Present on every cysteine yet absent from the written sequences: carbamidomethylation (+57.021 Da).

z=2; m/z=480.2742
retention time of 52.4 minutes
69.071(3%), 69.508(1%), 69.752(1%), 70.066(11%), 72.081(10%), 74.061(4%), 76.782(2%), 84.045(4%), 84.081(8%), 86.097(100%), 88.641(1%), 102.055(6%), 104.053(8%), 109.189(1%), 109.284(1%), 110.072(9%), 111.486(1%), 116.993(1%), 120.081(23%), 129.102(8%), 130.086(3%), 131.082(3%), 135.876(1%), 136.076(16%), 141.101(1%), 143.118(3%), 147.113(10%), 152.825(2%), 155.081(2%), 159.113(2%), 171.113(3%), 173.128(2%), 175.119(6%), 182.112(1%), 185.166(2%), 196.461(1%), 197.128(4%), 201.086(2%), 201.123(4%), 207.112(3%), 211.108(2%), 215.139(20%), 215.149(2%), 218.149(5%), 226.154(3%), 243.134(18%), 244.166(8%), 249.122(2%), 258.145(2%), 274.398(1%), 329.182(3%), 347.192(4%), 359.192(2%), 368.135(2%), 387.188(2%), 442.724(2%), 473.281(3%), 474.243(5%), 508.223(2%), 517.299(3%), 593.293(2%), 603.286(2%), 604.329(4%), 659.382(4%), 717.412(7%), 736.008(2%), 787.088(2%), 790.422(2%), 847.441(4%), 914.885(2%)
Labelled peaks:
  147.113 y1
  218.149 y2
  347.192 y3
  517.299 y5
  604.329 y6
  717.412 y7
  243.134 b2
  129.102 y1-H2O
  130.086 y1-NH3
  201.123 y2-NH3
  329.182 y3-H2O
  215.139 a2
  143.118 int(GI-CO)
  171.113 int(GI)
  201.086 int(EA)
  258.145 int(ISG)
  387.188 int(EISG)
  84.045 imm(E-H2O)
  84.081 imm(K-NH3)
  86.097 imm(L/I)
  102.055 imm(E)
Possible peptides:
  IEISGIEAK (prob. 99%)
PTMs: none
Mass error: +0.3 ppm
Matched intensity: 55%
Protein match: Putative monooxygenase p33MONOX (kiaa1191, A0A8C4F1X6)
Observed mass: 958.534 Da
Order not fixed by the main ion series: I1-E2, G5-I6

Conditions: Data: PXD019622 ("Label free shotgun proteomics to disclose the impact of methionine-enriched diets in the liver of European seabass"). The material is from Dicentrarchus labrax. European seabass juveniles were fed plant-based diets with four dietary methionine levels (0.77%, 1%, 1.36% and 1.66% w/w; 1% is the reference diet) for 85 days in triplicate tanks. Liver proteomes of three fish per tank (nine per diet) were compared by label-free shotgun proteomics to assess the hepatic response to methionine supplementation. Conditions of this sample: material: liver; time: 85 days of feeding. Protease for the digest: trypsin. Source instrument: Q Exactive.